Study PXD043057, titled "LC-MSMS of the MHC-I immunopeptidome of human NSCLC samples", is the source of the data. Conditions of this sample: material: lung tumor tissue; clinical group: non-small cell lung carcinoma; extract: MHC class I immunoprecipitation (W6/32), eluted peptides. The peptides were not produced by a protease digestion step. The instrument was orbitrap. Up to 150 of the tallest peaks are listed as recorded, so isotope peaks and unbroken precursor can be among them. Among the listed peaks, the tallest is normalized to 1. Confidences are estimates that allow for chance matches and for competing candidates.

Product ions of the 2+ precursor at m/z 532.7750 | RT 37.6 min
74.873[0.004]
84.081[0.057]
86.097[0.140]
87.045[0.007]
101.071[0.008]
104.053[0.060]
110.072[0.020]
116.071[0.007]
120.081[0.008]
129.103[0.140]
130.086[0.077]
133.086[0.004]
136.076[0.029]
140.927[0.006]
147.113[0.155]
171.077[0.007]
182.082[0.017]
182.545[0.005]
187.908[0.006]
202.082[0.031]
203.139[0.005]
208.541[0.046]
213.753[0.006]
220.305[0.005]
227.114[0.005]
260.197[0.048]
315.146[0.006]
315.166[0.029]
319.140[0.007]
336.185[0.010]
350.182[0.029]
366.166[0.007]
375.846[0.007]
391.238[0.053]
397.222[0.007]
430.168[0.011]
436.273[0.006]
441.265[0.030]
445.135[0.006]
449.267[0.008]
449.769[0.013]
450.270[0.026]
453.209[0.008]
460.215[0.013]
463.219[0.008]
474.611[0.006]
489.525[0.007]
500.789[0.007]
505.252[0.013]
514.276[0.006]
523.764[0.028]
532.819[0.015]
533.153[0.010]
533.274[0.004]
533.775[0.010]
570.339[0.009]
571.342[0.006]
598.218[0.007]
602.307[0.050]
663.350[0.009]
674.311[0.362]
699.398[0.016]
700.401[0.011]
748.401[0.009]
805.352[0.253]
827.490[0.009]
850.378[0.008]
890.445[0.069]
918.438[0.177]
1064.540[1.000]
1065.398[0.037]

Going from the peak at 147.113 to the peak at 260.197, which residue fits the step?
The distance between the peaks is 113.084, which fits the residue mass of leucine or isoleucine (L/I), 113.084.

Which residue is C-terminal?
Lysine, written K.

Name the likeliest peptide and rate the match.
SRSEVDMLK
Chance of being right: 0.98

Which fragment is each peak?
- 1064.540: precursor
- 674.311: b(6)
- 805.352: b(7)
- 918.438: b(8)
- 147.113: y(1)
- 86.097: imm L/I
- 129.103: y(1)-H2O
- 130.086: y(1)-NH3
- 890.445: a(8)
- 104.053: imm M
- 84.081: imm K-NH3
- 391.238: y(3)
- 260.197: y(2)
- 523.764: precursor-H2O(2+)
- 460.215: b(4)
- 227.114: b(2)-NH3

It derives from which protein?
Annexin A2 (ANXA2, P07355), residues 294 to 302; number of other genes with the same peptide: 1.

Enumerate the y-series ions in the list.
y1, y2 and y3.

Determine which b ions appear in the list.
b4, b6, b7 and b8.

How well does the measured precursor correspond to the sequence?
Calculation gives m/z 532.7739, hence an error of +2.1 ppm.